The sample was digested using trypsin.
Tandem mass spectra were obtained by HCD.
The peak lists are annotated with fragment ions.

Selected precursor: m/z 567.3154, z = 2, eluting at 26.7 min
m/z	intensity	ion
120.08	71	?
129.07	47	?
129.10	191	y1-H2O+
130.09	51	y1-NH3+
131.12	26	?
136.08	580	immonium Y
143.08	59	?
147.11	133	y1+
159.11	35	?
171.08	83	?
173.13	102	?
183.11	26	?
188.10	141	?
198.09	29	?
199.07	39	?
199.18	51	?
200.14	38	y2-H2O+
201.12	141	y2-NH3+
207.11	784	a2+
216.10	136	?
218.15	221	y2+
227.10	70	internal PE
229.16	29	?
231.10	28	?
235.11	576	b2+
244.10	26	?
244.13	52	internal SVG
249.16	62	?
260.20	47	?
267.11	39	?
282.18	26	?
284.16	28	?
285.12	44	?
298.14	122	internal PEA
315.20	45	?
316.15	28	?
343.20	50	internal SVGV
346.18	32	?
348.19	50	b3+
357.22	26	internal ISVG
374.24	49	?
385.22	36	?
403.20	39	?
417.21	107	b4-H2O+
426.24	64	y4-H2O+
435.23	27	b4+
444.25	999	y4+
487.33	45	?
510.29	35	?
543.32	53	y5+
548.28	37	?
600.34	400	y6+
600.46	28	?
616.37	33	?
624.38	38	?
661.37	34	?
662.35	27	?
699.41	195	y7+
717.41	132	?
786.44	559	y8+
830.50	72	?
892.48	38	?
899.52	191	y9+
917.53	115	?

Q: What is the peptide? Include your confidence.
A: AYISVGVPEAK
Confidence in the match: almost certain, 99%

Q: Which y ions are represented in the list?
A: y1, y2, y4, y5, y6, y7, y8 and y9.

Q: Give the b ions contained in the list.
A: b2, b3 and b4.